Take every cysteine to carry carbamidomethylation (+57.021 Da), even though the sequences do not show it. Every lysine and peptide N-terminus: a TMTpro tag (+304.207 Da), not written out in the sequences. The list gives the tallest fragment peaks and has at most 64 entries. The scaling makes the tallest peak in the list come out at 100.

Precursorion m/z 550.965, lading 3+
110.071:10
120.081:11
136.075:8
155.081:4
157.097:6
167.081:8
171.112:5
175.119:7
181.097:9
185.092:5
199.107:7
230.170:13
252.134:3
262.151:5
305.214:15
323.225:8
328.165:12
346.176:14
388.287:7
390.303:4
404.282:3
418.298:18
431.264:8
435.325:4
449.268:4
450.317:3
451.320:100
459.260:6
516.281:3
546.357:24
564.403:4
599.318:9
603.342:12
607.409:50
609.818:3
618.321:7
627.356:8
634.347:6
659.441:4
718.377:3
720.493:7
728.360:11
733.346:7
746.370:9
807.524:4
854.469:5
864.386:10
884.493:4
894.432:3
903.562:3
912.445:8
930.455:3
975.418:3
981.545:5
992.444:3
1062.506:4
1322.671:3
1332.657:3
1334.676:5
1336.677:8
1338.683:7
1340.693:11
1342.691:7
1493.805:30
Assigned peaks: y1 = 175.119, y2 = 262.151, whole tag = 305.214, a1 = 390.303, b1 = 418.298, b2 = 546.357, y5 = 618.321, b3 = 659.441, y6 = 733.346, y7 = 864.386, y8-17 = 975.418, y8 = 992.444
Plausible peptides:
1. LQLQMDNLESR (prob. 99%)
Chemical formula: C63[13C]7H120N18[15N]2O23S
Matched intensity: 18%
Bond coverage: 8 of 10
Measured neutral mass: 1649.873 Da

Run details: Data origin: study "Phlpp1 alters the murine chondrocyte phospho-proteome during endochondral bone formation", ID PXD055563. The origin of the sample is Mus musculus. Protease used: trypsin. Instrument | Orbitrap Fusion Lumos.